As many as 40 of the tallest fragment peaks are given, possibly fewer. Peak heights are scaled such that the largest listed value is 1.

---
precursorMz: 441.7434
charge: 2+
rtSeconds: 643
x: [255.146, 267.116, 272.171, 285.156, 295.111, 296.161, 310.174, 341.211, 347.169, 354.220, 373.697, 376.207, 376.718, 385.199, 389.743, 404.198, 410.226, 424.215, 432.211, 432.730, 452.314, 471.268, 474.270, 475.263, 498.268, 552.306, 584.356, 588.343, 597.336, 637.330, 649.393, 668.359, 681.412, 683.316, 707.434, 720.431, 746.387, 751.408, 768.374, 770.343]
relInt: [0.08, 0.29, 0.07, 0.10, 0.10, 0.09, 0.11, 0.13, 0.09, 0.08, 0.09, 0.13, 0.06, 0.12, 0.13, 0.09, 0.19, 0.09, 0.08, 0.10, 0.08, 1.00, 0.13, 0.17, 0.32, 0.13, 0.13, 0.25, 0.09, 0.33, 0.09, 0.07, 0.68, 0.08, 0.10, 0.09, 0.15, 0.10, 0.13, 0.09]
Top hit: NSPLPAQR
Chance of being right: 90%
Competing matches: none close
PTMs: none
Elemental formula: C37H63N13O12
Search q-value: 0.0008
Precursor neutral mass: 881.472 Da
Residues the ladder does not order: N1-S2, P5-R8
Marked peaks: {"y(4)": 471.268, "y(6)": 681.412, "y(5)": 584.356, "y(7)-NH3^2": 376.207, "y(6)^2": 341.211, "precursor-H2O^2": 432.730, "y(7)-NH3": 751.408}

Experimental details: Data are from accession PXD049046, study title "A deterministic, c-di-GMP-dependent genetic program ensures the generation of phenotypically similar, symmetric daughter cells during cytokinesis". The sample is from Myxococcus xanthus. Sample details: material: cells; treatment: biotin 100 µM and cephalexin 35 µg/ml; time: 4 h; medium: 1% CTT liquid medium; extract: streptavidin enrichment of biotinylated proteins, on-bead tryptic digest. The protease here was trypsin. Data were collected with HCD fragmentation on Orbitrap Exploris 480.